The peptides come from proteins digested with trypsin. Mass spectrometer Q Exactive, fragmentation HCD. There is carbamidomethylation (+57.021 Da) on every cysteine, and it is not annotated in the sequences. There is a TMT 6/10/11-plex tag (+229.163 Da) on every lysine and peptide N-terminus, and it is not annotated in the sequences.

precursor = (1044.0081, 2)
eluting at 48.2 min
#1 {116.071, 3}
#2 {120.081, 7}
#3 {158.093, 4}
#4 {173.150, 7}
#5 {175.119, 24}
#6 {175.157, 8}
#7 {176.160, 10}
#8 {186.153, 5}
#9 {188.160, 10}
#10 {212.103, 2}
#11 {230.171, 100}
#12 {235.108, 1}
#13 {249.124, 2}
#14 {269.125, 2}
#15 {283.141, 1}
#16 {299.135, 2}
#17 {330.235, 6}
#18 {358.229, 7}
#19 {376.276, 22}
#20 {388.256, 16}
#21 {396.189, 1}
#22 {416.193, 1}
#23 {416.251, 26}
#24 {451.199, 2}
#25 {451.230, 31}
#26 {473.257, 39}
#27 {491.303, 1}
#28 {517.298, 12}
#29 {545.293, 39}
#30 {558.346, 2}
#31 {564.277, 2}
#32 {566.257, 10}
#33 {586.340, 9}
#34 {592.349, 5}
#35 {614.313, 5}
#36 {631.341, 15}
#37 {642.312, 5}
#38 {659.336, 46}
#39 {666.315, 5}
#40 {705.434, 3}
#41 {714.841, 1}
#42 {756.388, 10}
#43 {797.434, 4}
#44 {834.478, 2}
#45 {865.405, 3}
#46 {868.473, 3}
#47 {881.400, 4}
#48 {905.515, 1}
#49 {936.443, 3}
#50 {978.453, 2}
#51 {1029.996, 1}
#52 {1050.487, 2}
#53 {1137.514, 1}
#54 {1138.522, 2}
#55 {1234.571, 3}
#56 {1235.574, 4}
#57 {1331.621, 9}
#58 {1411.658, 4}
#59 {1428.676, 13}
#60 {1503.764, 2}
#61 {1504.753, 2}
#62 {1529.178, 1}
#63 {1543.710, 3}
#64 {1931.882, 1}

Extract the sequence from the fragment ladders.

The precursor, m/z 1044.0081 with charge state 2+, has neutral mass 2086.002 Da.

Take water plus a proton (19.018) as the start and read the y series from the C-terminus:
y1 175.119: +156.101 = R
y3 451.230: +276.111 = maybe E + F; order not shown
y4 566.257: +115.027 = D
y? 865.405: +299.148 = maybe L/I + W; order not shown
y? 936.443: +71.038 = A
y? 1050.487: +114.044 = N
y? 1137.514: +87.027 = S
y? 1234.571: +97.057 = P
y? 1331.621: +97.050 = P
y? 1428.676: +97.055 = P
MH+ minus the last y ion: 658.33 = a gap (residues unknown)

b series from the N-terminal end, starting value H+ (1.007):
b1 416.251: +415.244 = W with the terminal +229.16
b2 545.293: +129.042 = E
b3 659.336: +114.043 = N
b4 756.388: +97.052 = P

Result: WENPPPSNA<gap 299.148>D<gap 276.111>R, incomplete where a mass is shown.

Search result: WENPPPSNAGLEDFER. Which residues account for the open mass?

GLE accounts for the 299.148 gap (calc. 299.148).
FE accounts for the 276.111 gap (calc. 276.111).
The peptide's calculated mass is 2085.996 Da.

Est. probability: 99%
Interpreted peaks:
120.081 → imm. F
158.093 → y1-NH3
175.119 → y1
212.103 → int(NP)
230.171 → intact tag
299.135 → int(PSN)
388.256 → a1
396.189 → int(PPSN)
416.251 → b1
451.230 → y3
517.298 → a2
545.293 → b2
564.277 → int(PPPSNA)
566.257 → y4
631.341 → a3
642.312 → b3-NH3
659.336 → b3
666.315 → y12++
714.841 → y13++
756.388 → b4
865.405 → y7
936.443 → y8
1050.487 → y9
1137.514 → y10
1138.522 → y10 isotope
1234.571 → y11
1235.574 → y11 isotope
1331.621 → y12
1411.658 → y13-NH3
1428.676 → y13